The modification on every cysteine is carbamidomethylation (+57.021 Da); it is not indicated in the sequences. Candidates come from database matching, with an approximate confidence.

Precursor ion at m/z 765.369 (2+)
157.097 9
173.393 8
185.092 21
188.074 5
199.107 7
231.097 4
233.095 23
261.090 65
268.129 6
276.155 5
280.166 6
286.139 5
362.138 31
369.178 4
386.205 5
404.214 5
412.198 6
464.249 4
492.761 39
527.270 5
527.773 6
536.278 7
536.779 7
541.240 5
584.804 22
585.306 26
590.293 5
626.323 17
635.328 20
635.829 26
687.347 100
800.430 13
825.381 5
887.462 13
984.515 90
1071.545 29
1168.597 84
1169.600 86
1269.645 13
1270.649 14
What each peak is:
157.097,int PS-CO
185.092,int PS
199.107,int TP
231.097,int ET
233.095,a2+
261.090,b2+
268.129,int TPS-H2O
276.155,y2+
286.139,int TPS
362.138,b3+
369.178,int PSPS
386.205,y3-H2O+
404.214,y3+
412.198,int PWQ
492.761,y8++
527.270,y9-H2O++
527.773,y9-H2O++ isotope
536.278,y9++
536.779,y9++ isotope
541.240,int PWQE
584.804,y10++
585.306,y10++ isotope
590.293,y4+
626.323,y11-H2O++
635.328,y11++
635.829,y11++ isotope
687.347,y5+
800.430,y6+
825.381,b8-H2O+
887.462,y7+
984.515,y8+
1071.545,y9+
1168.597,y10+
1169.600,y10+ isotope
1269.645,y11+
1270.649,y11+ isotope
Proposed peptides:
1. METPSPSLPWQEK	0.99
Calculated monoisotopic mass: 1528.7232 Da
Matched intensity: 97%
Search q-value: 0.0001
Protein match: Molybdopterin synthase catalytic subunit 1 (moaE1, A0A0D8FUN6)
Species: Ferrimicrobium acidiphilum
Precursor neutral mass: 1528.723 Da
Residues whose order the peaks leave open: M1-E2, E12-K13

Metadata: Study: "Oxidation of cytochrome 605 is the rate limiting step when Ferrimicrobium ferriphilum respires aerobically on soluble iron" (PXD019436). Sampled organism(s): Ferrimicrobium acidiphilum DSM 19497. Recorded for this sample: run type: fraction series; strain: DSM 19497; material: cells; fraction: basic reverse phase fraction 09. Protease: trypsin. Instrument used: Orbitrap Fusion. Fragmentation used: HCD.